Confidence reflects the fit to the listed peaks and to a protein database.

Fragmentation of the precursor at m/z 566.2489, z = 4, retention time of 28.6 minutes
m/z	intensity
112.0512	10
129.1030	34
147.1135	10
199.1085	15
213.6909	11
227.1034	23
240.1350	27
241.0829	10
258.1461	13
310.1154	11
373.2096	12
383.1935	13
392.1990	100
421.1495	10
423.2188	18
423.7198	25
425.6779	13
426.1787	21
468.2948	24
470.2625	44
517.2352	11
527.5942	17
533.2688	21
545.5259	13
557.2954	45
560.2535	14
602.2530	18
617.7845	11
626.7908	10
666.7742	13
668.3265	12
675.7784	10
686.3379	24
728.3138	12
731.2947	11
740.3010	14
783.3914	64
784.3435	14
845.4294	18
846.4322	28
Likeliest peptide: EKTPS[+79.9663]PKEEDEEPESPPEK
Estimated probability: 55%
Other candidates: EKT[+79.9663]PSPKEEDEEPESPPEK (35%)
The fragments leave the site open.
Protein: Nuclear ubiquitous casein and cyclin-dependent kinase substrate 1 (NUCKS1, Q9H1E3) | Neutral mass: 2260.966 Da
Interpreted peaks (top candidate): {"y7++": 392.20, "y7+": 783.39, "y5+": 557.30, "y4+": 470.26, "y1-H2O+": 129.10, "b2-H2O+": 240.14, "y6+": 686.34, "int(EP)": 227.10, "b10-H2O++": 602.25, "int(TP)": 199.11, "b12++": 740.30, "b11-H2O++": 666.77, "b2+": 258.15, "y7-H2O++": 383.19, "int(PKEEDE)": 728.31, "y6-H2O+": 668.33, "y3+": 373.21, "b12-H2O++": 731.29, "b11++": 675.78, "b11-H3PO4++": 626.79, "y1+": 147.11}

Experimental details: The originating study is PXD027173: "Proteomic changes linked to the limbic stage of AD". Taxon: Homo sapiens. Sample details: material: brain tissue, perirhinal cortex; clinical group: Alzheimer's disease (Braak stage III-IV); extract: Fe(III)-IMAC phosphopeptide enrichment. The protein sample was treated with trypsin for digestion. Data were collected with HCD fragmentation on Q Exactive HF.